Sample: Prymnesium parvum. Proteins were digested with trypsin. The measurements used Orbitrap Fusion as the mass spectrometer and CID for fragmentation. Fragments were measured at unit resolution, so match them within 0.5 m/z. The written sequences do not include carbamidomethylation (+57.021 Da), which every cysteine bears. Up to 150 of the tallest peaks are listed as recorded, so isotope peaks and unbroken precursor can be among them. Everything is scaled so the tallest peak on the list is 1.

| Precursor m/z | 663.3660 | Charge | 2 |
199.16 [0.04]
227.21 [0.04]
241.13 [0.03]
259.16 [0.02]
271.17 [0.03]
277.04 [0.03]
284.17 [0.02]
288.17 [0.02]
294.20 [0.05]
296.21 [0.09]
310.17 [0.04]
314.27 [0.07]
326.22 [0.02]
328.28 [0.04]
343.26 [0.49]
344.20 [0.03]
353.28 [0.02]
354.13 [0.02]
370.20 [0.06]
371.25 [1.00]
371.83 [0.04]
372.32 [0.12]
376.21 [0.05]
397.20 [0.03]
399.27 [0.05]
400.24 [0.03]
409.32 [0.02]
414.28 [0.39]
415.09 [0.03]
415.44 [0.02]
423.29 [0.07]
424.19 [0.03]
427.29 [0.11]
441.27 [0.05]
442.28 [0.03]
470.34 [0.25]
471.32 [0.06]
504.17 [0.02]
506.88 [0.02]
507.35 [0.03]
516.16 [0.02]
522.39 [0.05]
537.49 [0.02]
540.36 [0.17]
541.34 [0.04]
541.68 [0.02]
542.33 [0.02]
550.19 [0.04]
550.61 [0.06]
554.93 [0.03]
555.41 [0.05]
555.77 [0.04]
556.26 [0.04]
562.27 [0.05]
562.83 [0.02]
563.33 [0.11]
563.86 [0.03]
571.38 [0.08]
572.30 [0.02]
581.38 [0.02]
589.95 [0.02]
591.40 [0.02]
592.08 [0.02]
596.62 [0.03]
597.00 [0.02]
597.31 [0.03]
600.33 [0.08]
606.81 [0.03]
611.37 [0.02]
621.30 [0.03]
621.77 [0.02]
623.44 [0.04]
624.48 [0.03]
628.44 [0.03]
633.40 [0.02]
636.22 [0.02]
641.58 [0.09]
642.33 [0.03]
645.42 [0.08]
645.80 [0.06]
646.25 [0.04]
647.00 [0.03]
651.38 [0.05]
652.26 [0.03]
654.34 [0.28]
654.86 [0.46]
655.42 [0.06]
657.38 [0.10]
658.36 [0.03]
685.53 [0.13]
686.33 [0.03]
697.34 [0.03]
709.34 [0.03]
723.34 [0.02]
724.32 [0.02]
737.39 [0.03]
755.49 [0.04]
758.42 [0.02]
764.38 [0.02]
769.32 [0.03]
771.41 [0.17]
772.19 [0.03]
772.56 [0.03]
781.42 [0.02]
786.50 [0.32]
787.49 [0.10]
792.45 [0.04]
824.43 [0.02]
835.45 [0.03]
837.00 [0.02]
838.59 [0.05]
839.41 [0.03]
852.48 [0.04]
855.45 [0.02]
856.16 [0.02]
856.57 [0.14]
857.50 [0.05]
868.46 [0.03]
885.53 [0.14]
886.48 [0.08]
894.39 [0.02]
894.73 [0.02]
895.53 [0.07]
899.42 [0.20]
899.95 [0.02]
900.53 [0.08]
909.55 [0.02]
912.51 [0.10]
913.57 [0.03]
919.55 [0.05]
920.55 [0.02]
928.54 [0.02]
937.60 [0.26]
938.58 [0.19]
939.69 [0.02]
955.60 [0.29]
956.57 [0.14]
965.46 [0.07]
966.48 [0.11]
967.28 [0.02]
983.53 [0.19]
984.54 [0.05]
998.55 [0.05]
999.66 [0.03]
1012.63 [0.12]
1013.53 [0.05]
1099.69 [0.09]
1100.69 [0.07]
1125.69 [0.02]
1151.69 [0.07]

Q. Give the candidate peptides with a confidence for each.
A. ISIIQNGWAPAR
P(correct): 0.99

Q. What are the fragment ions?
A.
296.21 b3-H2O
314.27 b3
326.22 y3-NH3
343.26 y3
397.20 y4-NH3
399.27 a4
414.28 y4
415.09 y4 M+1
427.29 b4
555.41 b5
563.33 y10++
600.33 y5
651.38 b6-H2O
654.86 parent-H2O++
657.38 y6
658.36 y6 M+1
771.41 y7
895.53 b8-NH3
899.42 y8
912.51 b8
913.57 b8 M+1
955.60 a9
966.48 b9-NH3
983.53 b9
984.54 b9 M+1
1012.63 y9
1013.53 y9 M+1
1151.69 b11

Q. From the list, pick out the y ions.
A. y3, y4, y5, y6, y7, y8, y9 and y10.

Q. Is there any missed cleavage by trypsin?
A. No site was missed.